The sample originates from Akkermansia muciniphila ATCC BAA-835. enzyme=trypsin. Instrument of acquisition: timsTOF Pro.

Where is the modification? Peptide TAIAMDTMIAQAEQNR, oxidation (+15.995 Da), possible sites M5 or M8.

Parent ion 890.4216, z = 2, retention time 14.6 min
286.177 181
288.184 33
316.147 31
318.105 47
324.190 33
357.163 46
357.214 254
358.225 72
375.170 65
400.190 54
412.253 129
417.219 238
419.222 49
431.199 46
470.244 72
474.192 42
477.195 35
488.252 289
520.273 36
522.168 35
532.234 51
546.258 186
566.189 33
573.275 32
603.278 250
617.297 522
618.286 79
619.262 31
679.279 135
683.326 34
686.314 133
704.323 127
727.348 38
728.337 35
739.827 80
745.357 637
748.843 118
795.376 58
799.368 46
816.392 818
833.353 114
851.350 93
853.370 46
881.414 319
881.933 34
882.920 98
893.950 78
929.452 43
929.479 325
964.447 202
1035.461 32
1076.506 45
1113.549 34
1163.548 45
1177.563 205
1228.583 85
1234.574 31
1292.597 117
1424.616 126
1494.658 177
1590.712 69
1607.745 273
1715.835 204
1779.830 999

b5 at 488.252, b6 at 603.278 and y10 at 1177.563 can be explained by M8 but not by M5. Assigned site M8: TAIAMDTM[+15.9949]IAQAEQNR.

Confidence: near certain, 99%
Explained peaks:
286.177  b3
357.214  b4
400.190  y3-NH3
417.219  y3
470.244  b5-H2O
488.252  b5
546.258  y4
603.278  b6
617.297  y5
686.314  b7-H2O
704.323  b7
727.348  y6-H2O
728.337  y6-NH3
745.357  y6
795.376  y14-H2O²⁺
799.368  y7-NH3
816.392  y7
833.353  b8-H2O
851.350  b8
881.414  parent-H2O²⁺
929.479  y8
964.447  b9
1076.506  y9
1163.548  b11
1177.563  y10
1228.583  y11-CH4SO
1234.574  b12
1292.597  y11
1494.658  y13
1590.712  y14-NH3
1607.745  y14
1779.830  parent